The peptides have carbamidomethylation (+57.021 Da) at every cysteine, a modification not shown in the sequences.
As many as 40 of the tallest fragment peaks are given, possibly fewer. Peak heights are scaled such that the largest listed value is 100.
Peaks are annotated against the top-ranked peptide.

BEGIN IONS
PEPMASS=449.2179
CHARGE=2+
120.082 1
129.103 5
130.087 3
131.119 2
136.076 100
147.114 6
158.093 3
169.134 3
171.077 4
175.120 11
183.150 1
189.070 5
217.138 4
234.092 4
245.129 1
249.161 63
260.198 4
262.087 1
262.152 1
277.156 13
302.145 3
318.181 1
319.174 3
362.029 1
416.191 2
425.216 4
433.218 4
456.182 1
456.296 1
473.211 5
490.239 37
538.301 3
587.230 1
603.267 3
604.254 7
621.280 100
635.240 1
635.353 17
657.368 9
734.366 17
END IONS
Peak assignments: 175.120 = y1, 262.152 = y2, 319.174 = y3, 433.218 = y4, 490.239 = y5, 621.280 = y6, 734.366 = y7, 277.156 = b2, 158.093 = y1-NH3, 245.129 = y2-NH3, 302.145 = y3-NH3, 416.191 = y4-NH3, 473.211 = y5-NH3, 603.267 = y6-H2O, 604.254 = y6-NH3, 249.161 = a2, 189.070 = internal MG, 136.076 = Y immonium
Sequence: YLMGNGSR
How sure: confident, 99%
Elemental formula: C37H60N12O12S | Calculated mass: 896.4174 Da | Error: +4.2 ppm | Bonds covered: 7 of 7 | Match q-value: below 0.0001 | Order taken from the database: none

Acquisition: The sample was prepared from Arabidopsis thaliana. Sample details: strain: Col-0; genotype: wild type; material: seedlings (cotyledons); treatment: lincomycin; time: 6 days after sowing; extract: soluble protein fraction. The proteins were cleaved with trypsin. Instrument used: Q Exactive.